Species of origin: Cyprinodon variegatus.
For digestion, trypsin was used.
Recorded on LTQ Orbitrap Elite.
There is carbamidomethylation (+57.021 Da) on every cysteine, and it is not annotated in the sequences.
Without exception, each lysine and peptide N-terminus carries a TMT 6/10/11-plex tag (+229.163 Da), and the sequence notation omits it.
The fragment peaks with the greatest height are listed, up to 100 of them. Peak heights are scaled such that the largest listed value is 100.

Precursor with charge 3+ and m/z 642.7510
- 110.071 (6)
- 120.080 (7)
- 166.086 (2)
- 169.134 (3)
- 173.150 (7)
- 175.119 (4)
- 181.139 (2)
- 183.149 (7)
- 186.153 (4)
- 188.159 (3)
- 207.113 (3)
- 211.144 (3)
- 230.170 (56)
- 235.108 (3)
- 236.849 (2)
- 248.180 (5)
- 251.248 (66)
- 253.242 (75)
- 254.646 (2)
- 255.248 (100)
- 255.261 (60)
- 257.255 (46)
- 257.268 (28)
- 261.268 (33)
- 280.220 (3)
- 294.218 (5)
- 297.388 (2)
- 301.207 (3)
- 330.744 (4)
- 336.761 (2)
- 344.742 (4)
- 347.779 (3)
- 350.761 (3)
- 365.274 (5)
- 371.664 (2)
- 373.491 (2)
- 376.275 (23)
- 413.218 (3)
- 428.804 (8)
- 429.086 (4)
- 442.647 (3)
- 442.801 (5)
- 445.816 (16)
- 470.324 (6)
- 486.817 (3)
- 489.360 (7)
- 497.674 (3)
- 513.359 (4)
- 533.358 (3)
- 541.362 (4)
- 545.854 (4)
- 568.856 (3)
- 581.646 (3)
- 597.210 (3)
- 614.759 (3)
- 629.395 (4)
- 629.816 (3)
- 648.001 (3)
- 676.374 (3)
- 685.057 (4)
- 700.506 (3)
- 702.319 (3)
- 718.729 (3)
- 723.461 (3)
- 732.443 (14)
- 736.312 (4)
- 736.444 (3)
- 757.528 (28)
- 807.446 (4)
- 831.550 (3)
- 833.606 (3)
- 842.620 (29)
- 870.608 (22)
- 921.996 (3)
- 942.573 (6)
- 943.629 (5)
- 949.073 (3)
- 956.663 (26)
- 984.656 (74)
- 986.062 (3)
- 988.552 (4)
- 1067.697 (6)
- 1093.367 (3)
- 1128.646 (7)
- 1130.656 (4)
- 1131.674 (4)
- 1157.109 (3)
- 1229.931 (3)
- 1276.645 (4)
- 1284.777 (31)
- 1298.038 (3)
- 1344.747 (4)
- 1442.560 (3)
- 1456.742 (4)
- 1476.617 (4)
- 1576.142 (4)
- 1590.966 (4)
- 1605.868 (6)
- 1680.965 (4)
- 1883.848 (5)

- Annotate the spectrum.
  376.275 (y1); 489.360 (y2); 732.443 (y4); 942.573 (y6); 294.218 (b1^2); 700.506 (b2); 350.761 (b2^2); 757.528 (b3); 870.608 (b4); 984.656 (b5); 541.362 (b6^2); 842.620 (a4); 956.663 (a5); 230.170 (cleaved tag)

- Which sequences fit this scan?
  * KLGLNPLNELK (0.99)

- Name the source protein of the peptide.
  Tpd52 like 2b (A0A3Q2EH74), residues 84 to 94 (other genes whose proteins hold it: 3).